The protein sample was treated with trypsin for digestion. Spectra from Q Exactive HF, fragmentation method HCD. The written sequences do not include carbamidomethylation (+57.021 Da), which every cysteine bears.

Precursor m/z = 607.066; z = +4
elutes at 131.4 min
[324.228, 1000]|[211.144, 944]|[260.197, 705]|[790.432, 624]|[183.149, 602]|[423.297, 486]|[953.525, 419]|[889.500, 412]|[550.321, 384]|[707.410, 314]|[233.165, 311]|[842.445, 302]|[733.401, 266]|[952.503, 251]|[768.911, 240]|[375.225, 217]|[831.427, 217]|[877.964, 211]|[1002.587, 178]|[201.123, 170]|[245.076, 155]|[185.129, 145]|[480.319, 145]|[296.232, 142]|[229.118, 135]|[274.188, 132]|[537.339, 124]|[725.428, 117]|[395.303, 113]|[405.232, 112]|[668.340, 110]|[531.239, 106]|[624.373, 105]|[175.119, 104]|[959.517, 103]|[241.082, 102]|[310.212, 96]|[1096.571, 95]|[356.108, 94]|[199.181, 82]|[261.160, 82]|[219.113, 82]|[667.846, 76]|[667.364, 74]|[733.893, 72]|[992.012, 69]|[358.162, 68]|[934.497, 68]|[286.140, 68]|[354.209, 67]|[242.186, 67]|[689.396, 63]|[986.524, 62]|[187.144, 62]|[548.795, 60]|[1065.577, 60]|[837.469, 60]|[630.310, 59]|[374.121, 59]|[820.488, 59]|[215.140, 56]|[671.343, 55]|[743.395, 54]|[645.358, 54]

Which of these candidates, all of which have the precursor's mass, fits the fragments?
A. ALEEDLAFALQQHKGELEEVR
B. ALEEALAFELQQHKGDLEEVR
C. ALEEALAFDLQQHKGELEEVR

ALEEDLAFALQQHKGELEEVR, candidate A.

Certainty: confident
Fragment ions:
* 842.45 = y14++
* 733.40 = y12++
* 768.91 = y13++
* 831.43 = y7
* 877.96 = y15++
* 185.13 = b2
* 274.19 = y2
* 668.34 = y11-NH3++
* 175.12 = y1
* 959.52 = y8
* 1096.57 = y9
* 667.85 = y11-H2O++
* 992.01 = y17++
* 934.50 = y16++
* 548.80 = y9++
* 645.36 = y5